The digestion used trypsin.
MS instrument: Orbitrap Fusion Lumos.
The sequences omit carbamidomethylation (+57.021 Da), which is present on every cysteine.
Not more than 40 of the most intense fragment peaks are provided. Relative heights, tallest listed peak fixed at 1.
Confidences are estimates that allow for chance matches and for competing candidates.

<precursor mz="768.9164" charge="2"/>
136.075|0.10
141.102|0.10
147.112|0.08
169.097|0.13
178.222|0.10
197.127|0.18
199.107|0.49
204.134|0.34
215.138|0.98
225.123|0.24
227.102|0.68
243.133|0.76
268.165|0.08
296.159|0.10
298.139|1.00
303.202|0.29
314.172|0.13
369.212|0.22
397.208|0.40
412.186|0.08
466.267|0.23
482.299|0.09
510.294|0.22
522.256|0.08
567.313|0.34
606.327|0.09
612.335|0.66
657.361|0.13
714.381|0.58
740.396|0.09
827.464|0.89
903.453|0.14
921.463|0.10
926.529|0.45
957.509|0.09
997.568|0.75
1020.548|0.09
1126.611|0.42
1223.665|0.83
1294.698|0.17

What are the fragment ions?
y1+ = 147.112, y2+ = 204.134, y3+ = 303.202, y4+ = 466.267, y5+ = 567.313, y6+ = 714.381, y7+ = 827.464, y8+ = 926.529, y9+ = 997.568, y10+ = 1126.611, y11+ = 1223.665, y11++ = 612.335, y12+ = 1294.698, b2+ = 243.133, b3+ = 314.172, b2-H2O+ = 225.123, b3-H2O+ = 296.159, b5-H2O+ = 522.256, a2+ = 215.138, int(AP-CO) = 141.102, int(AP) = 169.097, int(PE-CO) = 199.107, int(PE) = 227.102, int(APE) = 298.139, int(PEAV) = 397.208, int(FTY) = 412.186, int(PEAVL) = 510.294, int(PEAVLF) = 657.361, Y immonium = 136.075

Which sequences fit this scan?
{"ELAPEAVLFTYVGK": 0.99}

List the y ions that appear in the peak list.
y1, y2, y3, y4, y5, y6, y7, y8, y9, y10, y11 and y12.